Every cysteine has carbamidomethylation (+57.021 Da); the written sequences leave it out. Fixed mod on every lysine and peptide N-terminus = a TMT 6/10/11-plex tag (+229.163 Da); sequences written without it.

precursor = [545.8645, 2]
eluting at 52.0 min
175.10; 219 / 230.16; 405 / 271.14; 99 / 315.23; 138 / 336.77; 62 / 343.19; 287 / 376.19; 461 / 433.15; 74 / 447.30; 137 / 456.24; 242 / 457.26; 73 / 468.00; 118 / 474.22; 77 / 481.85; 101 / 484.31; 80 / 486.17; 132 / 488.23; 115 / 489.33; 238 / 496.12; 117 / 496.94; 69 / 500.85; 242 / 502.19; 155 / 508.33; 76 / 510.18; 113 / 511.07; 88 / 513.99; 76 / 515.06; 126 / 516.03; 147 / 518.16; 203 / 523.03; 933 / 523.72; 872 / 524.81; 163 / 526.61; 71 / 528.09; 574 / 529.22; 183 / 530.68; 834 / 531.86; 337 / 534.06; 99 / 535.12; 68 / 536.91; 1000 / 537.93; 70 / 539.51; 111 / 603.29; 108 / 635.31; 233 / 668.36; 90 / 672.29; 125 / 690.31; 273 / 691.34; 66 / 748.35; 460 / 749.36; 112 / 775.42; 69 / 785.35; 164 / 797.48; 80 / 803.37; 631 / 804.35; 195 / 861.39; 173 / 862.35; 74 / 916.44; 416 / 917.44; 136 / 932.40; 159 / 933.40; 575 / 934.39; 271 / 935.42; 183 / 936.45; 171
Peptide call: LIFSLLR (likely, 75%); else ILFSILR (long shot, 25%)
Precursor neutral mass: 1089.714 Da
Peak annotations, taking the likeliest candidate: 175.10: y1, 488.23: y4, 635.31: y5, 748.35: y6, 343.19: b1, 456.24: b2, 603.29: b3, 690.31: b4, 803.37: b5, 916.44: b6, 672.29: b4-18, 785.35: b5-18, 315.23: a1, 775.42: a5, 536.91: prec-18(2+), 457.26: b2 M+1, 691.34: b4 M+1, 749.36: y6 M+1, 804.35: b5 M+1, 917.44: b6 M+1

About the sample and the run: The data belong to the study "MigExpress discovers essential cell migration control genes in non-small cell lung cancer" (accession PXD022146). Species of origin: Homo sapiens. Sample conditions: material: cultured cells (cell lysate); medium: RPMI with 10% FBS. Digestion enzyme: trypsin. Instrument: Orbitrap Fusion Lumos; fragmentation: CID. Expect fragment mass errors of up to 0.5 m/z.